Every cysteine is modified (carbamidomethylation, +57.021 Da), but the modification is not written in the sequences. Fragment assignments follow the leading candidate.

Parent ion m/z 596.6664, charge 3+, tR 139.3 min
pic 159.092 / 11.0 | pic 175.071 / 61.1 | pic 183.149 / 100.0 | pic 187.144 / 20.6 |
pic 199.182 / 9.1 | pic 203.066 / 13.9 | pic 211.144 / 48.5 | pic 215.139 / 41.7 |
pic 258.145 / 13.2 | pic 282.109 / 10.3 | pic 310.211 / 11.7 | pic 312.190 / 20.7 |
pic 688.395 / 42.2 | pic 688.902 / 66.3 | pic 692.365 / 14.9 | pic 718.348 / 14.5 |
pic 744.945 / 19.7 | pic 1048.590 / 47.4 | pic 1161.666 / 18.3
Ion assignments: 175.07 [a2] | 183.15 [internal PL-CO] | 187.14 [internal LT-CO] | 203.07 [b2] | 211.14 [internal PL] | 215.14 [internal LT] | 258.15 [y2-H2O] | 282.11 [b3-H2O] | 688.40 [y12^2] | 688.90 [y12^2 13C] | 692.37 [y6] | 744.95 [y13^2] | 1048.59 [y9] | 1161.67 [y10]
Likeliest peptide: DSPLTLISIRPTAFEK - good, 90%
Molecular formula: C81H134N20O25; Theoretical neutral mass: 1786.9829 Da; Matched intensity: 89%; Backbone bonds with an ion: 6 of 15; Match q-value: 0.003; Protein: Electron transfer flavoprotein subunit alpha (THAPSDRAFT_41216, B8C4K4); Location: 173-188; Neutral mass: 1786.977 Da; Residues whose order the peaks leave open: D1-S2, T5-L6, S8-R10, P11-K16

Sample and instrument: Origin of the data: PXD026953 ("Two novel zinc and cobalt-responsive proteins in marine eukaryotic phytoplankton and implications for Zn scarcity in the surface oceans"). Conditions of this sample: organism: Thalassiosira pseudonana; strain: CCMP1335; material: whole cells; treatment: cobalt added (no zinc); time: log phase; medium: EDTA-buffered trace metal seawater medium. Digestion was done with trypsin. The instrument used was Q Exactive.